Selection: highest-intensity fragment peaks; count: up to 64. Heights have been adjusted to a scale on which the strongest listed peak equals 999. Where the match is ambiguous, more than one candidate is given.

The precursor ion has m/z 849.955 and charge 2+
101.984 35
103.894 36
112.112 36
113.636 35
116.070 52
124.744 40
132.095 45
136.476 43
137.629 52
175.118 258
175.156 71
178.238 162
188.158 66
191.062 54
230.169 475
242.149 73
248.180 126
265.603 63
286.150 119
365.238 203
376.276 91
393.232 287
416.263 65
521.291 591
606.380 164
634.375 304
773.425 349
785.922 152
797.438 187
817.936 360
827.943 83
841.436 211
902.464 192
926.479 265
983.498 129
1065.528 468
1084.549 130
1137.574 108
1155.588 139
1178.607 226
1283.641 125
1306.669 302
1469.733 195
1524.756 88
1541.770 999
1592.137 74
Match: (tmt)-YQIYEGTAQIQR
Reliability: 99%
Competing matches: none in contention
Modified residues: a TMT 6/10/11-plex tag on the N-terminus
Formula: C73[13C]4H120N19[15N]O23
Calculated monoisotopic mass: 1697.8940 Da
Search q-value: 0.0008
Source protein: Medium-chain specific acyl-CoA dehydrogenase, mitochondrial (ALDH1A3, A0ABI7Y1A1)
Residues: 457-468
Organism: Felis catus
Peptide ends: one end was not made by the enzyme
Order taken from the database: I10-Q11
Marked peaks:
175.118,y_1
230.169,cleaved tag
242.149,QI internal
286.150,y_2-NH3
365.238,a_1
393.232,b_1
416.263,y_3
521.291,b_2
606.380,a_3
634.375,b_3
773.425,y_7
797.438,b_4
841.436,p-NH3++
902.464,y_8
926.479,b_5
983.498,b_6
1065.528,y_9
1084.549,b_7
1137.574,b_8-H2O
1155.588,b_8
1178.607,y_10
1283.641,b_9
1306.669,y_11

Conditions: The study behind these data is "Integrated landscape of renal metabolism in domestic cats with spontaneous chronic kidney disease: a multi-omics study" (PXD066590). Sampled organism(s): Felis catus. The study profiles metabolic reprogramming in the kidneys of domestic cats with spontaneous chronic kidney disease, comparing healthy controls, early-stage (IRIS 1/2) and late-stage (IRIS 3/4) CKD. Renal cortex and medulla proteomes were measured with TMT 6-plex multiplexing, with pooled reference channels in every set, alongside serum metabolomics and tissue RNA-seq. Sample conditions: material: kidney cortex. Digestion was done with trypsin. Spectrometer: Orbitrap Fusion Lumos.